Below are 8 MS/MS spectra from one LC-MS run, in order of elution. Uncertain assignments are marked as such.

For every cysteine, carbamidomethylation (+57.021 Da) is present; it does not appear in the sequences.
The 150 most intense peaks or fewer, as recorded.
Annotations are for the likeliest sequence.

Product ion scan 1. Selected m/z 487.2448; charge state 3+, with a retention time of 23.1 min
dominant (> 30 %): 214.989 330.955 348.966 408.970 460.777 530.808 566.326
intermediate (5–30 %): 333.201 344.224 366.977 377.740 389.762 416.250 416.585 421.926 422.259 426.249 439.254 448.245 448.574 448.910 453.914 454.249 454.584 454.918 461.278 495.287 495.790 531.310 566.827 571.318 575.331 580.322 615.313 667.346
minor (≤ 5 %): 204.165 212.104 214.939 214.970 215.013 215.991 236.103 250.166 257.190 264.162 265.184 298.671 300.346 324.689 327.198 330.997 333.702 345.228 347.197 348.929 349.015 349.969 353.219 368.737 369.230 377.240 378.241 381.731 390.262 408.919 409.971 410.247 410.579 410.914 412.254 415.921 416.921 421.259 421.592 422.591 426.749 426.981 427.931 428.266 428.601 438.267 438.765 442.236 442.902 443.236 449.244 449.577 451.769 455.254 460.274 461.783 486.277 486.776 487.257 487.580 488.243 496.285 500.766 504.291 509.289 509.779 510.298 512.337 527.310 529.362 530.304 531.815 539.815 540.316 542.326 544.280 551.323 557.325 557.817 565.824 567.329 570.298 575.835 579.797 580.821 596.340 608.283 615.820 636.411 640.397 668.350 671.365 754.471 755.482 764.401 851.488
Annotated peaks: 529.362 is y4, 265.184 is y4++, 754.471 is y6, 377.740 is y6++, 204.165 is b2, 512.337 is y4-NH3, 640.397 is y5-NH3, 368.737 is y6-H2O++, 369.230 is y6-NH3++, 412.254 is y7-H3PO4++, 460.777 is y8-H3PO4++, 544.280 is y9-H3PO4++, 579.797 is y10-H3PO4++, 615.313 is y11-H3PO4++, 257.190 is b3-H2O, 344.224 is b4-H3PO4, 454.584 is precursor-H3PO4+++, 345.228 is b4-H3PO4 iso1, 378.241 is y6++ iso1, 454.918 is precursor-H3PO4+++ iso1, 455.254 is precursor-H3PO4+++ iso2, 461.278 is y8-H3PO4++ iso1, 461.783 is y8-H3PO4++ iso2, 615.820 is y11-H3PO4++ iso1
Candidate peptides: {"K(+4.03)AAS(+79.97)PS(+79.97)PQSVR(+6.02)R(+6.02)": "99%"}
PTMs: a SILAC label on K1, phosphorylation on S4, phosphorylation on S6, a heavy SILAC label on R11 and a heavy SILAC label on R12; Chemical formula: C41[13C]12H92[2H]4N20O23P2; Matched intensity: 18%; Backbone bonds with an ion: 3 of 11; Protein match: Serine/arginine repetitive matrix protein 1 (SRRM1, Q8IYB3)

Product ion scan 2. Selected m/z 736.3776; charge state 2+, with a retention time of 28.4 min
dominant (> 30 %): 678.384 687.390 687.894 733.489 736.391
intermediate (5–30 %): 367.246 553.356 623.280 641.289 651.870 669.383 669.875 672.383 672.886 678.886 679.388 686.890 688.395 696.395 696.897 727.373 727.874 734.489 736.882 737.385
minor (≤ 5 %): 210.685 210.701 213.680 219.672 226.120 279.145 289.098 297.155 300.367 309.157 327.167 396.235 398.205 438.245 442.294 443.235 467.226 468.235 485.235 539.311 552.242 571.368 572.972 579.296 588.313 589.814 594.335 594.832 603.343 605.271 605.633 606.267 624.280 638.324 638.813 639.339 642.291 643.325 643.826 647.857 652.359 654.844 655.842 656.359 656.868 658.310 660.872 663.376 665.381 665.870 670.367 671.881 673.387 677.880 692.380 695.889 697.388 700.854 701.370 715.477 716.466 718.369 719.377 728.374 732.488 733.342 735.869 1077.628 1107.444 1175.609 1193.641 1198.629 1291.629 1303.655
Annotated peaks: 733.489 is y6, 367.246 is y6++, 1175.609 is y10, 588.313 is y10++, 1303.655 is y11, 700.854 is y12++, 297.155 is b3, 398.205 is b4, 485.235 is b5, 1291.629 is b12, 716.466 is y6-NH3, 1077.628 is y10-H3PO4, 539.311 is y10-H3PO4++, 579.296 is y10-H2O++, 603.343 is y11-H3PO4++, 643.325 is y11-H2O++, 643.826 is y11-NH3++, 651.870 is y12-H3PO4++, 279.145 is b3-H2O, 467.226 is b5-H2O, 641.289 is b7-H3PO4, 1193.641 is b12-H3PO4, 687.390 is precursor-H3PO4++, 727.373 is precursor-H2O++, 226.120 is internal PQ, 309.157 is internal PQT-H2O, 327.167 is internal PQT, 553.356 is internal PPPVR(+6.02), 642.291 is b7-H3PO4 iso1, 687.894 is precursor-H3PO4++ iso1, 688.395 is precursor-H3PO4++ iso2, 727.874 is precursor-H2O++ iso1, 728.374 is precursor-H2O++ iso2, 734.489 is y6 iso1
Candidate peptides: {"APQTSSS(+79.97)PPPVR(+6.02)R(+6.02)": "95%"}
PTMs: phosphorylation on S7, a heavy SILAC label on R12 and a heavy SILAC label on R13; Chemical formula: C46[13C]12H99N20O22P; Matched intensity: 45%; Backbone bonds with an ion: 7 of 12; Protein match: Serine/arginine repetitive matrix protein 1 (SRRM1, Q8IYB3)

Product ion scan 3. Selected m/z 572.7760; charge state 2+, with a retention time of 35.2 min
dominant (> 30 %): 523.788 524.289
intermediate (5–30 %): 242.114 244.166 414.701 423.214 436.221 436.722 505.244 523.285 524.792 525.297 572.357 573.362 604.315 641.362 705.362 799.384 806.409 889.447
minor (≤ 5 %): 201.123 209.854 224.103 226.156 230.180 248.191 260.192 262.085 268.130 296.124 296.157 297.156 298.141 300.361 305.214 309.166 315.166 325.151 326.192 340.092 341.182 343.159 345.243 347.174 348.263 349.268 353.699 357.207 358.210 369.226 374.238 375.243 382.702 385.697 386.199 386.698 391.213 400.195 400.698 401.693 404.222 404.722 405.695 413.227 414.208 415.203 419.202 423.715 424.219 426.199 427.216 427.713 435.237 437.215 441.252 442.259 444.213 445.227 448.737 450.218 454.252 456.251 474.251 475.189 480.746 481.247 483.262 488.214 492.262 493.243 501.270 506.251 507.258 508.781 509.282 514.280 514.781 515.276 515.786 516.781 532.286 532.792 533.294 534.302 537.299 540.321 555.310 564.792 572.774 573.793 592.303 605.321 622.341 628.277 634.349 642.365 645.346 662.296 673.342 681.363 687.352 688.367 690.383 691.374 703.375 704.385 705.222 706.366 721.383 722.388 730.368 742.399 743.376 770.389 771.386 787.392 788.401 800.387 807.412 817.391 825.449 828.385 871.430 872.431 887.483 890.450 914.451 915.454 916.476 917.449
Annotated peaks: 248.191 is y2, 305.214 is y3, 326.192 is b2, 413.227 is b3, 673.342 is b5, 230.180 is y2-H2O, 374.238 is y4-H3PO4, 537.299 is y5-H3PO4, 634.349 is y6-H3PO4, 721.383 is y7-H3PO4, 309.166 is b2-NH3, 492.262 is b4-H2O, 799.384 is b7-H3PO4, 400.195 is b7-H3PO4++, 645.346 is a5, 523.788 is precursor-H3PO4++, 572.774 is precursor++, 375.243 is y4-H3PO4 iso1, 400.698 is b7-H3PO4++ iso1, 524.289 is precursor-H3PO4++ iso1, 524.792 is precursor-H3PO4++ iso2, 525.297 is precursor-H3PO4++ iso3, 722.388 is y7-H3PO4 iso1, 800.387 is b7-H3PO4 iso1
Candidate peptides: {"YR(+6.02)SPYS(+79.97)GPK(+4.03)": "65%"}

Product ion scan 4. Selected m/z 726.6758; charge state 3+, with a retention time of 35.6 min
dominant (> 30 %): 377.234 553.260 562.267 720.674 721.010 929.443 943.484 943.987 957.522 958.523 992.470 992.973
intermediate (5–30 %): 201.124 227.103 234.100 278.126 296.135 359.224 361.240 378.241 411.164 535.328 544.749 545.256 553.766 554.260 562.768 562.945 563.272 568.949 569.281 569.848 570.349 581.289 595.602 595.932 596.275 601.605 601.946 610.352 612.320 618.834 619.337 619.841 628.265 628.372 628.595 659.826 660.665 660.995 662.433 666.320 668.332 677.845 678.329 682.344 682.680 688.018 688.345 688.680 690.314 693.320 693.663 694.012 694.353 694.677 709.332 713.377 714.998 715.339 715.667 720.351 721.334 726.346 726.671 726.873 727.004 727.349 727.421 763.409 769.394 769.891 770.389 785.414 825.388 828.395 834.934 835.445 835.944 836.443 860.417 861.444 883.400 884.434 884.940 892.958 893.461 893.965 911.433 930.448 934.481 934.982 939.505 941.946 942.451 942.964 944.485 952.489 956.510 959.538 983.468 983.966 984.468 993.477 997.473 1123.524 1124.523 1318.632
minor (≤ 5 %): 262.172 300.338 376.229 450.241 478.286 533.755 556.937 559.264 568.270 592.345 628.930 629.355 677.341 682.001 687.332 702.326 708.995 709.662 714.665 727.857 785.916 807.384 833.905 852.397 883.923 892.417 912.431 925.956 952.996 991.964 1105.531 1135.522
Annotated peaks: 377.234 is y3, 478.286 is y4, 763.409 is y7, 957.522 is y9, 1318.632 is y12, 659.826 is y12++, 769.394 is y14++, 833.905 is y15++, 884.434 is y16++, 941.946 is y17++, 992.470 is y18++, 296.135 is b3, 411.164 is b4, 262.172 is y2-H2O, 359.224 is y3-H2O, 939.505 is y9-H2O, 825.388 is y15-NH3++, 835.445 is y16-H3PO4++, 892.958 is y17-H3PO4++, 943.484 is y18-H3PO4++, 983.468 is y18-H2O++, 278.126 is b3-H2O, 1123.524 is b11-H3PO4, 562.267 is b11-H3PO4++, 852.397 is b17-H3PO4++, 694.012 is precursor-H3PO4+++, 720.674 is precursor-H2O+++, 227.103 is internal PE, 450.241 is internal TEGR(+6.02), 378.241 is y3 iso1, 562.768 is b11-H3PO4++ iso1, 563.272 is b11-H3PO4++ iso2, 694.353 is precursor-H3PO4+++ iso1, 721.010 is precursor-H2O+++ iso1, 769.891 is y14++ iso1, 770.389 is y14++ iso2, 835.944 is y16-H3PO4++ iso1, 836.443 is y16-H3PO4++ iso2, 884.940 is y16++ iso1, 893.461 is y17-H3PO4++ iso1, 893.965 is y17-H3PO4++ iso2, 942.451 is y17++ iso1, 943.987 is y18-H3PO4++ iso1, 944.485 is y18-H3PO4++ iso2, 958.523 is y9 iso1, 983.966 is y18-H2O++ iso1, 984.468 is y18-H2O++ iso2, 992.973 is y18++ iso1, 993.477 is y18++ iso2, 1124.523 is b11-H3PO4 iso1
Candidate peptides: {"GHTDTEGR(+6.02)PPS(+79.97)PPPTSTPEK(+4.03)": "99%"}
PTMs: a heavy SILAC label on R8, phosphorylation on S11 and a SILAC label on K20; Chemical formula: C82[13C]6H135[2H]4N26O36P; Matched intensity: 46%; Backbone bonds with an ion: 10 of 19; Protein match: Heat shock factor protein 1 (HSF1, Q00613)

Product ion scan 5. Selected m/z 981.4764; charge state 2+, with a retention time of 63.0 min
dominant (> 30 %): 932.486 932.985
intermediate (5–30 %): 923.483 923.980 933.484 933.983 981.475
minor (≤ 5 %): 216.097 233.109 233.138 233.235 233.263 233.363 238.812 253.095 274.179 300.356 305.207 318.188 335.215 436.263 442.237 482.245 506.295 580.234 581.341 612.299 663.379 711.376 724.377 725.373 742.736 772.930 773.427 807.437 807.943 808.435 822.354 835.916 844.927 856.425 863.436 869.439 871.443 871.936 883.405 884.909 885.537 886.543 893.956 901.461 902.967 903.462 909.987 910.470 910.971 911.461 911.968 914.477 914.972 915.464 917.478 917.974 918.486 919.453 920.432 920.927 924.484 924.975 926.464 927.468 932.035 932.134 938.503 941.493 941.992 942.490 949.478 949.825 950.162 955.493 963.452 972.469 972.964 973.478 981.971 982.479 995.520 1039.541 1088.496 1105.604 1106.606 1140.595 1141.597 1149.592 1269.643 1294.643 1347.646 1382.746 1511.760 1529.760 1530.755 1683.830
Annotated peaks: 335.215 is y3, 436.263 is y4, 711.376 is y7, 869.439 is y9, 926.464 is y10, 1039.541 is y11, 1140.595 is y12, 1269.643 is y13, 1382.746 is y14, 772.930 is y15++, 856.425 is y16++, 580.234 is b4, 822.354 is b6, 318.188 is y3-NH3, 807.437 is y16-H3PO4++, 482.245 is b4-H3PO4, 724.377 is b6-H3PO4, 938.503 is b8-H3PO4, 995.520 is b9-H3PO4, 1529.760 is b15-H3PO4, 1683.830 is b17-H3PO4, 932.486 is precursor-H3PO4++, 972.469 is precursor-H2O++, 981.475 is precursor++, 216.097 is internal GSA, 773.427 is y15++ iso1, 807.943 is y16-H3PO4++ iso1, 927.468 is y10 iso1, 932.985 is precursor-H3PO4++ iso1, 933.484 is precursor-H3PO4++ iso2, 933.983 is precursor-H3PO4++ iso3, 972.964 is precursor-H2O++ iso1, 981.971 is precursor++ iso1, 982.479 is precursor++ iso2, 1141.597 is y12 iso1, 1530.755 is b15-H3PO4 iso1
Candidate peptides: {"SYS(+79.97)R(+6.02)LETLGSASTSTPGR(+6.02)": "70%", "S(+79.97)YSR(+6.02)LETLGSASTSTPGR(+6.02)": "10%"}

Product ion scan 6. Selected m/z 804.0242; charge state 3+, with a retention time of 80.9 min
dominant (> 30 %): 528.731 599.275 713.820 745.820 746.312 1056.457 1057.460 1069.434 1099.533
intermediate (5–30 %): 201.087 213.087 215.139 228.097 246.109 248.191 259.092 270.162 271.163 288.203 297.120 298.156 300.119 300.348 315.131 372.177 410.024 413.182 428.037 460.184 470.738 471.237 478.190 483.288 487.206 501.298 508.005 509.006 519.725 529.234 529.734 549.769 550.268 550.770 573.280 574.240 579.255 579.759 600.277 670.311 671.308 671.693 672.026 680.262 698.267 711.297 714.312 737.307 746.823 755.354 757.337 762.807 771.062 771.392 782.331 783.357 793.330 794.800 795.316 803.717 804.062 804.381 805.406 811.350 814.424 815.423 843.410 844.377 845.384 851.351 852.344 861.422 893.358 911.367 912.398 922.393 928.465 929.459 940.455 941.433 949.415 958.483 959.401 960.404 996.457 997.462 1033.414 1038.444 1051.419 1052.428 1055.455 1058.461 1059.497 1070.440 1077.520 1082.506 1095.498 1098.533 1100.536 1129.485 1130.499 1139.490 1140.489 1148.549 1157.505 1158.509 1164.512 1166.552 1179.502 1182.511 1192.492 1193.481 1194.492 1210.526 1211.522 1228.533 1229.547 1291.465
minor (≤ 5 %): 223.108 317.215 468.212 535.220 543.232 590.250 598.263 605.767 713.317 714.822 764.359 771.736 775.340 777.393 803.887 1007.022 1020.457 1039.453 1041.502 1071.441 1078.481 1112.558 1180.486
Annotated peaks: 248.191 is y2, 599.275 is y5, 670.311 is y6, 757.337 is y7, 844.377 is y8, 959.401 is y9, 1056.457 is y10, 528.731 is y10++, 1157.505 is y11, 579.255 is y11++, 1228.533 is y12, 246.109 is b3, 698.267 is b7, 811.350 is b8, 1069.434 is b10, 1182.511 is b11, 317.215 is y3-H3PO4, 501.298 is y5-H3PO4, 861.422 is y9-H3PO4, 958.483 is y10-H3PO4, 1038.444 is y10-H2O, 519.725 is y10-H2O++, 1139.490 is y11-H2O, 1140.489 is y11-NH3, 1210.526 is y12-H2O, 605.767 is y12-H2O++, 949.415 is y18-NH3++, 228.097 is b3-H2O, 315.131 is b4-H2O, 478.190 is b5-H2O, 793.330 is b8-H2O, 1051.419 is b10-H2O, 1164.512 is b11-H2O, 783.357 is a8, 213.087 is internal PD, 259.092 is internal EE, 300.119 is internal PDS, 372.177 is internal IEE, 487.206 is internal DIEE, 529.234 is y10++ iso1, 529.734 is y10++ iso2, 579.759 is y11++ iso1, 600.277 is y5 iso1, 671.308 is y6 iso1, 845.384 is y8 iso1, 960.404 is y9 iso1, 1039.453 is y10-H2O iso1, 1052.428 is b10-H2O iso1, 1057.460 is y10 iso1, 1058.461 is y10 iso2, 1070.440 is b10 iso1, 1071.441 is b10 iso2, 1158.509 is y11 iso1, 1211.522 is y12-H2O iso1
Candidate peptides: {"SASSYSDIEEIATPDSSAPSS(+79.97)PK(+4.03)": "90%", "SASSYSDIEEIATPDSSAPS(+79.97)SPK(+4.03)": "10%"}
PTMs: phosphorylation on S21 and a SILAC label on K23; Chemical formula: C97H149[2H]4N24O45P; Matched intensity: 46%; Backbone bonds with an ion: 13 of 22; Protein match: Neuron navigator 1 (NAV1, Q8NEY1)

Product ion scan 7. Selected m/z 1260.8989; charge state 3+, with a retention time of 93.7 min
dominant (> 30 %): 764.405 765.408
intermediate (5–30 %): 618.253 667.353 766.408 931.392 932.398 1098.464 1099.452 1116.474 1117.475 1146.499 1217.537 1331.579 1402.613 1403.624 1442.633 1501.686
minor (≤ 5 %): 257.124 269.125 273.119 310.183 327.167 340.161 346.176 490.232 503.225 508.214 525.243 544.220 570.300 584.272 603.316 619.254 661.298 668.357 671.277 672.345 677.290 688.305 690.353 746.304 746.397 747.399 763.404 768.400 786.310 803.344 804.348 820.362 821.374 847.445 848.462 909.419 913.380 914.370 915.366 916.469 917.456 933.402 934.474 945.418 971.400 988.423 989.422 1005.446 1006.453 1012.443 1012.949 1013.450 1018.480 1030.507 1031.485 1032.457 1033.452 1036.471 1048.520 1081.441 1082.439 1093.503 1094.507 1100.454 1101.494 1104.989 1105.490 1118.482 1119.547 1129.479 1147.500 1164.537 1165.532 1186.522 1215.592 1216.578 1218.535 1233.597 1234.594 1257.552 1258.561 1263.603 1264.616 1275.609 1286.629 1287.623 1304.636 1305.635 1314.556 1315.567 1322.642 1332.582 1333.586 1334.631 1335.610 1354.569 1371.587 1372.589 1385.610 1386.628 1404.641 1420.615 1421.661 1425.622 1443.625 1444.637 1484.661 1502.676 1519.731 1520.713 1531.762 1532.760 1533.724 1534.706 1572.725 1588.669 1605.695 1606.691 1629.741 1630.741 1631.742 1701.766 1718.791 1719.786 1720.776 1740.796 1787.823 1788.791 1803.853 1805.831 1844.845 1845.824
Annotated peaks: 310.183 is y2, 570.300 is y4, 667.353 is y5, 764.405 is y6, 945.418 is y7, 1032.457 is y8, 1146.499 is y9, 1217.537 is y10, 1331.579 is y11, 1402.613 is y12, 1501.686 is y13, 1572.725 is y14, 1629.741 is y15, 1844.845 is y17, 340.161 is b4, 525.243 is b6, 688.305 is b7, 803.344 is b8, 931.392 is b10, 988.423 is b11, 1116.474 is b12, 1371.587 is b15, 1442.633 is b16, 1605.695 is b17, 1718.791 is b18, 1805.831 is b19, 746.397 is y6-H2O, 847.445 is y7-H3PO4, 934.474 is y8-H3PO4, 1048.520 is y9-H3PO4, 1129.479 is y9-NH3, 1119.547 is y10-H3PO4, 1233.597 is y11-H3PO4, 1314.556 is y11-NH3, 1304.636 is y12-H3PO4, 1484.661 is y13-NH3, 1531.762 is y15-H3PO4, 1740.796 is y16-NH3, 508.214 is b6-NH3, 671.277 is b7-NH3, 786.310 is b8-NH3, 913.380 is b10-H2O, 914.370 is b10-NH3, 971.400 is b11-NH3, 1098.464 is b12-H2O, 1099.452 is b12-NH3, 1354.569 is b15-NH3, 1425.622 is b16-NH3, 1588.669 is b17-NH3, 1701.766 is b18-NH3, 1787.823 is b19-H2O, 1788.791 is b19-NH3, 257.124 is internal AGQ, 269.125 is internal PGN, 273.119 is internal SQG, 327.167 is internal PSAA, 490.232 is internal PSAAY, 503.225 is internal PGNAY, 584.272 is internal PPPYE, 603.316 is internal PSAAYL, 618.253 is internal PGNAYD, 619.254 is internal PGNAYD iso1, 668.357 is y5 iso1, 765.408 is y6 iso1, 766.408 is y6 iso2, 804.348 is b8 iso1, 915.366 is b10-NH3 iso1, 932.398 is b10 iso1, 933.402 is b10 iso2, 989.422 is b11 iso1, 1033.452 is y8 iso1, 1100.454 is b12-NH3 iso1, 1117.475 is b12 iso1, 1118.482 is b12 iso2, 1147.500 is y9 iso1, 1218.535 is y10 iso1, 1234.594 is y11-H3PO4 iso1, 1305.635 is y12-H3PO4 iso1, 1315.567 is y11-NH3 iso1, 1332.582 is y11 iso1, 1333.586 is y11 iso2, 1372.589 is b15 iso1, 1403.624 is y12 iso1, 1443.625 is b16 iso1, 1444.637 is b16 iso2, 1502.676 is y13 iso1, 1532.760 is y15-H3PO4 iso1, 1606.691 is b17 iso1, 1630.741 is y15 iso1, 1631.742 is y15 iso2, 1719.786 is b18 iso1, 1720.776 is b18 iso2
Candidate peptides: {"GQPGNAYDGAGQPSAAYLSMSQGAVANANST(+79.97)PPPYER(+6.02)": "98%"}
PTMs: phosphorylation on T31 and a heavy SILAC label on R37; Chemical formula: C151[13C]6H237N46O59PS; Matched intensity: 80%; Backbone bonds with an ion: 26 of 36; Protein match: RNA-binding protein 14 (RBM14, Q96PK6)

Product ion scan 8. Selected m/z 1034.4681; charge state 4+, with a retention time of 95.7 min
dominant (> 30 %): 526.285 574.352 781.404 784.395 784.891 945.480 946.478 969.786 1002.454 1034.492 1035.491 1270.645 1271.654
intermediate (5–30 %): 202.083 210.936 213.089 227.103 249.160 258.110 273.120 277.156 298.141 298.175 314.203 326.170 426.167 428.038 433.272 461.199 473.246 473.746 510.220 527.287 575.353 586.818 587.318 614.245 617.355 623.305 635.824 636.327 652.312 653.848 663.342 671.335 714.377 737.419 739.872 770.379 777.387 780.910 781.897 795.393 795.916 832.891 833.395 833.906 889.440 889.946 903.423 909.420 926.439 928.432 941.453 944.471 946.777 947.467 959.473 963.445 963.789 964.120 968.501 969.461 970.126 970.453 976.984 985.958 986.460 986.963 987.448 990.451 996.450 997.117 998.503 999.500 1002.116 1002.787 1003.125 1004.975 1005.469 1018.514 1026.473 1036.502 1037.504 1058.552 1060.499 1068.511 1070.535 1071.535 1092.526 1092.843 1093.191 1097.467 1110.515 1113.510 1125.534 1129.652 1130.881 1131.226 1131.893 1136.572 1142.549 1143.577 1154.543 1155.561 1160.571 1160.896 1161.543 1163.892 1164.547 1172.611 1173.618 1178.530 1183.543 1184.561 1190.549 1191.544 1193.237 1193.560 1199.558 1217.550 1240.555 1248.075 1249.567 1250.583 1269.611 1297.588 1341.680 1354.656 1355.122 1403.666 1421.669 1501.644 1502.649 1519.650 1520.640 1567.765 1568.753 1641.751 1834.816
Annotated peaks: 574.352 is y6, 737.419 is y7, 1070.535 is y10, 653.848 is y12++, 739.872 is y14++, 832.891 is y16++, 889.440 is y17++, 1068.511 is y20++, 1183.543 is y22++, 996.450 is y27+++, 987.448 is y36++++, 461.199 is b5, 1403.666 is y13-H2O, 795.393 is y15-H2O++, 1036.502 is y20-CH4SO++, 1240.555 is y23-NH3++, 258.110 is b3-H2O, 575.353 is y6 iso1, 833.395 is y16++ iso1, 889.946 is y17++ iso1, 1071.535 is y10 iso1
Candidate peptides: {"TSSNAS(+79.97)TISGR(+6.02)LS(+79.97)PIMTEQDDLGEGDVHSM(+15.99)VYPPSAAK(+4.03)": "30%", "TSSNASTIS(+79.97)GR(+6.02)LS(+79.97)PIMTEQDDLGEGDVHSM(+15.99)VYPPSAAK(+4.03)": "20%", "TSSNAST(+79.97)ISGR(+6.02)LS(+79.97)PIMTEQDDLGEGDVHSM(+15.99)VYPPSAAK(+4.03)": "15%", "TSSNAS(+79.97)TIS(+79.97)GR(+6.02)LSPIMTEQDDLGEGDVHSM(+15.99)VYPPSAAK(+4.03)": "5%"}

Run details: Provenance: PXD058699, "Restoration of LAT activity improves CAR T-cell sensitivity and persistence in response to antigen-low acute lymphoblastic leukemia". The sample under study is from Homo sapiens. Experimental condition: strain: Jurkat (CD22BBz CAR clone) co-incubated with NALM6; material: cells; time: 15 min co-incubation; extract: phosphopeptides (TiO2 and Fe-NTA enrichment); fraction: high pH fraction 11. The peptides come from proteins digested with trypsin. Instrument: Q Exactive HF-X (fragmentation by HCD).